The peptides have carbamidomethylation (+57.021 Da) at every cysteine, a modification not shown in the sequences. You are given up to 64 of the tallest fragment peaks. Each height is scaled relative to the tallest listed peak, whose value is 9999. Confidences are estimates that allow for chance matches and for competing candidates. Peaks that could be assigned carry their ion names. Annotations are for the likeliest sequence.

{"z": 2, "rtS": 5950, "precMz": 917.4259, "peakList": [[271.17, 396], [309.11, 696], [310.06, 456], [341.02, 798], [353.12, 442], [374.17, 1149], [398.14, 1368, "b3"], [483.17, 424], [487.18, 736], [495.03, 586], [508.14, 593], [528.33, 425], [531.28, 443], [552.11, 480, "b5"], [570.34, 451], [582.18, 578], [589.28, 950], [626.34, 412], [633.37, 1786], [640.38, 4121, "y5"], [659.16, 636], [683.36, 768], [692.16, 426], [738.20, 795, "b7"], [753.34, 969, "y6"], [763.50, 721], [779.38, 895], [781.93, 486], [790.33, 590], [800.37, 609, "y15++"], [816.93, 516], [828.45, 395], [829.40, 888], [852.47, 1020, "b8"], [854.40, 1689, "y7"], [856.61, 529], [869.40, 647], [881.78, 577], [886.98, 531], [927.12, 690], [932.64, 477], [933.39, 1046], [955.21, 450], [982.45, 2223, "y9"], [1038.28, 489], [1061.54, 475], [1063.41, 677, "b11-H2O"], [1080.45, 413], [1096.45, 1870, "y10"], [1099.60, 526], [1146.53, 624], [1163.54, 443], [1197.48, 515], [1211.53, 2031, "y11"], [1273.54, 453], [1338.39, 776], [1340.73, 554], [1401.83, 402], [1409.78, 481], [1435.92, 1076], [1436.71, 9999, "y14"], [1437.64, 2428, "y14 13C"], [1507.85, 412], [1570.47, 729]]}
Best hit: YAYPGADNGATLSNEYK [99%]
Matched intensity: 49%
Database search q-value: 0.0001
Neutral mass: 1832.837 Da
Stretches of unproven order: Y1-A2, P4-G5, G9-A10, S13-K17

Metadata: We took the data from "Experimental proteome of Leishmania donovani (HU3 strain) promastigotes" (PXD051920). The sample was taken from Leishmania donovani. Mid-log promastigotes lysed in SDS/urea buffer; S-Trap trypsin digestion or short-run SDS-PAGE in-gel digestion with trypsin or chymotrypsin; C18 desalting; nanoLC (180 min gradient, C18) on LTQ-Orbitrap Velos Pro, top-20 DDA with dynamic exclusion. Recorded for this sample: strain: HU3; material: promastigote cells; time: mid-logarithmic growth phase; medium: RPMI with 10% fetal bovine serum and hemin. Peptides were generated by digestion with trypsin. Spectra were acquired on LTQ Orbitrap Velos. The fragment scans are low resolution (about ±0.5 m/z).